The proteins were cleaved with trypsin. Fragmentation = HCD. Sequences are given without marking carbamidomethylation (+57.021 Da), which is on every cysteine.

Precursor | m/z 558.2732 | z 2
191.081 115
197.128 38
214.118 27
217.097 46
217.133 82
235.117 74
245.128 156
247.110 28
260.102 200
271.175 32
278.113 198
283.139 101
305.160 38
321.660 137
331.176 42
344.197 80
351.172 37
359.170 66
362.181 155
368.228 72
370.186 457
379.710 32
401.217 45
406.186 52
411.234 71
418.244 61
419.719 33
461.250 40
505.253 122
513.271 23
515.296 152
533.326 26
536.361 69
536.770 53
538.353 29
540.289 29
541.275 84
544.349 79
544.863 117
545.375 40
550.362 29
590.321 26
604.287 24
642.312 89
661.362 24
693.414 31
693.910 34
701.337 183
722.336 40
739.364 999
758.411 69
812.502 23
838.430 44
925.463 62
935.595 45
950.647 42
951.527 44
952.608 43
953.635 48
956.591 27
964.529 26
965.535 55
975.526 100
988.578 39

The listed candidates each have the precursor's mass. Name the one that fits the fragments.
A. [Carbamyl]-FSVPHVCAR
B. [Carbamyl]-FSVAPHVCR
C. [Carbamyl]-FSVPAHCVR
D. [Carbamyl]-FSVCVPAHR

Option A. Looking at matched b and y ions, we get 11 for A, 7 for B, 9 for C and 7 for D.

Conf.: 99%
Marked peaks: 191.081 = b1; 197.128 = int(VP); 235.117 = int(PH); 260.102 = b2-H2O; 278.113 = b2; 321.660 = y5^2; 359.170 = b3-H2O; 370.186 = y6^2; 406.186 = y3; 419.719 = y7^2; 505.253 = y4; 642.312 = y5; 722.336 = y6-NH3; 739.364 = y6; 838.430 = y7; 925.463 = y8